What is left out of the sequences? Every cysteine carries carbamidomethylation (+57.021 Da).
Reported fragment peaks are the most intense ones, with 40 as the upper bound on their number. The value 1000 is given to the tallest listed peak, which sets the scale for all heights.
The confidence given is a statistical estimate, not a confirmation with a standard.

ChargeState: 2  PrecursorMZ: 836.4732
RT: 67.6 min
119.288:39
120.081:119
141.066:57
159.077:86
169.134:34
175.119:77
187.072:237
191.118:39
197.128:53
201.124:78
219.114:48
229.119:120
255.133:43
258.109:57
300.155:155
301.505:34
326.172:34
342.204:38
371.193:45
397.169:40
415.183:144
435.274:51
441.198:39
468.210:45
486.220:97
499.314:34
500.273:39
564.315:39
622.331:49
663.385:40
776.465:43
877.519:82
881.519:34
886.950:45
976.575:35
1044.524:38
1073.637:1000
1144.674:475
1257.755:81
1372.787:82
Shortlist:
* GELDIAPVTLVEFLR (prob. 99%)
Elemental formula: C77H126N18O23
Intensity explained: 79%
Backbone bonds with an ion: 12 of 14
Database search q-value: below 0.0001
Protein match: Chorismate dehydratase (mqnA, A0ABY6I9T3)
Position in protein: 60-74
Taxon: Streptomyces peucetius
Fragment assignments: 120.081 = imm F, 159.077 = a2, 169.134 = internal-PV-28, 175.119 = y1, 187.072 = b2, 197.128 = internal-PV, 201.124 = internal-VT, 229.119 = internal-LD, 300.155 = b3, 342.204 = internal-LDI, 397.169 = b4-18, 415.183 = b4, 435.274 = y3, 564.315 = y4, 663.385 = y5, 776.465 = y6, 877.519 = y7, 976.575 = y8, 1073.637 = y9, 1144.674 = y10, 1257.755 = y11, 1372.787 = y12

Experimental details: Sampled organism(s): Streptomyces peucetius subsp. caesius. The enzyme used for digestion was trypsin. Mass spectrometer Q Exactive HF, fragmentation HCD.